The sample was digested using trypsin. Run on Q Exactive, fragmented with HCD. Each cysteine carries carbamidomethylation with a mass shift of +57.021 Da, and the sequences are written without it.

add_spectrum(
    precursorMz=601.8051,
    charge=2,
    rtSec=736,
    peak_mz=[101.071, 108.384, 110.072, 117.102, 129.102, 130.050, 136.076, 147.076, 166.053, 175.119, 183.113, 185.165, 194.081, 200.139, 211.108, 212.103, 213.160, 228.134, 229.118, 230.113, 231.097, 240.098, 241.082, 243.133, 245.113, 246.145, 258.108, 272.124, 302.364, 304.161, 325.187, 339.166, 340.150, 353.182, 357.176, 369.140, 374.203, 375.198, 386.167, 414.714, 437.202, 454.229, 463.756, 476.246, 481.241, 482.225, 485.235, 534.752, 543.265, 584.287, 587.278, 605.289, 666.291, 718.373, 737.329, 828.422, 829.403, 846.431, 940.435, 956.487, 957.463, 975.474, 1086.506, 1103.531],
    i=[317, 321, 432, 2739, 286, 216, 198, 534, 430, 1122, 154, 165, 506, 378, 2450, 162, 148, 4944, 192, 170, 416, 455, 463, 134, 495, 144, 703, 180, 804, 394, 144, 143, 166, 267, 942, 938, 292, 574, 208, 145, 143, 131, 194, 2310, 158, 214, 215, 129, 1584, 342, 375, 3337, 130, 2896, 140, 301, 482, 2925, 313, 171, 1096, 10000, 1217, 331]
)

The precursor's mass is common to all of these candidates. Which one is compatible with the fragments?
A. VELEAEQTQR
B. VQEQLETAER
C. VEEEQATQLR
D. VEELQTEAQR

Option: B; peptide: VQEQLETAER. Series b and y, matched ions: 3 for A, 12 for B, 3 for C and 4 for D.

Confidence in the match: 0.99
Fragment matches:
- immonium Q, 101.071
- y1, 175.119
- a2, 200.139
- b2-NH3, 211.108
- b2, 228.134
- internal-QE-CO, 230.113
- internal-ET, 231.097
- internal-QE-H2O, 240.098
- internal-LE, 243.133
- internal-QE, 258.108
- y2, 304.161
- b3-H2O, 339.166
- b3-NH3, 340.150
- b3, 357.176
- y3, 375.198
- internal-QEQ, 386.167
- y7-H2O^2+, 414.714
- y4, 476.246
- b4, 485.235
- y9-H2O^2+, 543.265
- y5-H2O, 587.278
- y5, 605.289
- y6, 718.373
- y7-NH3, 829.403
- y7, 846.431
- y8-H2O, 957.463
- y8, 975.474
- y9-NH3, 1086.506
- y9, 1103.531